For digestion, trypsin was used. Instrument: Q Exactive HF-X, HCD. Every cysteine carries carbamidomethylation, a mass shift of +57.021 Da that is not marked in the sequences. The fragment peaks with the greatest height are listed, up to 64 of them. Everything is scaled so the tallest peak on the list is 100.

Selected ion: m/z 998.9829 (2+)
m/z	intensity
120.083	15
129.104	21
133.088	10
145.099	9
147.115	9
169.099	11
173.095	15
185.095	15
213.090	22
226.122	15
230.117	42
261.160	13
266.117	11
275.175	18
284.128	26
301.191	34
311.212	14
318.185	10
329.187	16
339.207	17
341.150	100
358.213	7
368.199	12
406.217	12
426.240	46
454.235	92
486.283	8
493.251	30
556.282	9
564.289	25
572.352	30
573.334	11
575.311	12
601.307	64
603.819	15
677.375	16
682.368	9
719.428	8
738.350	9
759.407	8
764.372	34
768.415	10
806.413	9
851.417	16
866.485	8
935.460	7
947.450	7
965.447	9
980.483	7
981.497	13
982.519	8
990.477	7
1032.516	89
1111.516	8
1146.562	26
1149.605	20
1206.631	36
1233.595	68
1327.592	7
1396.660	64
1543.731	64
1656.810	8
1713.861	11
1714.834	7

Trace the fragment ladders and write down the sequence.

A precursor at m/z 998.9829 with charge 2+ means a neutral mass of 1995.951 Da.

We read the y series from the C-terminus, starting from water plus a proton (19.018):
y1 147.115: +128.097 = K
y 275.175: +128.060 = a gap (could be Q, or A + G, in either order)
y 406.217: +131.042 = M
y 493.251: +87.034 = S
y 564.289: +71.038 = A
y 677.375: +113.086 = L/I
y 806.413: +129.038 = E
y 935.460: +129.047 = E
y 1032.516: +97.056 = P
y 1146.562: +114.046 = N
y 1233.595: +87.033 = S
y 1396.660: +163.065 = Y
y 1543.731: +147.071 = F
y 1656.810: +113.079 = L/I
Delta (MH+ - last y): 340.15 = a gap that this step does not resolve

For the b series, read from the N-terminus and start from a proton (1.007):
b2 213.090: +212.083 = a gap (could be D + P, in either order)
b3 284.128: +71.038 = A
b4 341.150: +57.022 = G
b5 454.235: +113.085 = L/I
b6 601.307: +147.072 = F
b7 764.372: +163.065 = Y
b9 965.447: +201.075 = a gap (could be N + S, in either order)

So far the sequence reads <212.083>AGLFYSNPEELASM<128.060>K, with masses in place of the unread parts. Any L could be I.

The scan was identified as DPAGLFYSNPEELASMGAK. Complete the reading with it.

The gap of 212.083 is DP, calculated 212.080.
The gap of 128.060 is GA, calculated 128.059.
The peptide's calculated mass is 1995.925 Da.

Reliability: 99%
Annotation: 147.115 = y1, 275.175 = y3, 406.217 = y4, 493.251 = y5, 564.289 = y6, 677.375 = y7, 806.413 = y8, 935.460 = y9, 1032.516 = y10, 1146.562 = y11, 1233.595 = y12, 1396.660 = y13, 1543.731 = y14, 1656.810 = y15, 213.090 = b2, 284.128 = b3, 341.150 = b4, 454.235 = b5, 601.307 = b6, 764.372 = b7, 965.447 = b9, 129.104 = y1-H2O, 266.117 = b3-H2O, 185.095 = a2, 426.240 = a5, 990.477 = precursor-NH3²⁺, 169.099 = int. PA, 226.122 = int. PAG, 318.185 = int. GLF, 339.207 = int. PAGL, 120.083 = imm. F